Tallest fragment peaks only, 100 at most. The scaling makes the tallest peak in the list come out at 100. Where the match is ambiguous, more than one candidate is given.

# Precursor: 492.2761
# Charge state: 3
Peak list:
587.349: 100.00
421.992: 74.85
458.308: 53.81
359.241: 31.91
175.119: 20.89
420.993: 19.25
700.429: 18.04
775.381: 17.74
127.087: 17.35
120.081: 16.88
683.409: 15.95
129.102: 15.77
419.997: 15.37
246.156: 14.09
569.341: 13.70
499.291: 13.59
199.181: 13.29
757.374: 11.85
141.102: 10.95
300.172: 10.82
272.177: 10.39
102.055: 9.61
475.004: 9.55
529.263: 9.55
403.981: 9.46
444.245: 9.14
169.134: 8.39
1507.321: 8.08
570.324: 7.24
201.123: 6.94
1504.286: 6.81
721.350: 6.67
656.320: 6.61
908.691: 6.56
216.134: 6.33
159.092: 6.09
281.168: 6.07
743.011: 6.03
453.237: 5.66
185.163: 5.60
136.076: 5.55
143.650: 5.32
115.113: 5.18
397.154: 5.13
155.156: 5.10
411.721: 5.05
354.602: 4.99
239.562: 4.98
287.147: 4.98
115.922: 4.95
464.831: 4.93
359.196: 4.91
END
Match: SKEVETTIEVLAR [98%]
Calculated mass: 1473.8039 Da; Precursor mass error: +1.8 ppm; Intensity explained: 48%; Backbone bonds with an ion: 9 of 12; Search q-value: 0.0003; Order not fixed by the main ion series: S1-K2, E3-V4
Assignments:
102.055 Imm-E
175.119 y1
216.134 b2
246.156 y2
287.147 b5 2+
359.241 y3
444.245 b4
458.308 y4
569.341 y5-H2O
570.324 y5-NH3
587.349 y5
656.320 b6-H2O
683.409 y6-NH3
700.429 y6
757.374 b7-H2O
775.381 b7

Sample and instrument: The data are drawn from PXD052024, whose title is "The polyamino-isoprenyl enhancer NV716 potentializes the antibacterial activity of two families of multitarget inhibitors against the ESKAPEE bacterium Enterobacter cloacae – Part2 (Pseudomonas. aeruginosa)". The sample was sourced from Pseudomonas aeruginosa BWHPSA046. Recorded for this sample: strain: PAO1; material: total cell lysate; extract: streptavidin enrichment of desthiobiotin-clicked proteins. The protease here was trypsin. These spectra were measured on Q Exactive Plus. Processing: isotope clusters collapsed and converted to charge 1; other peaks left as measured.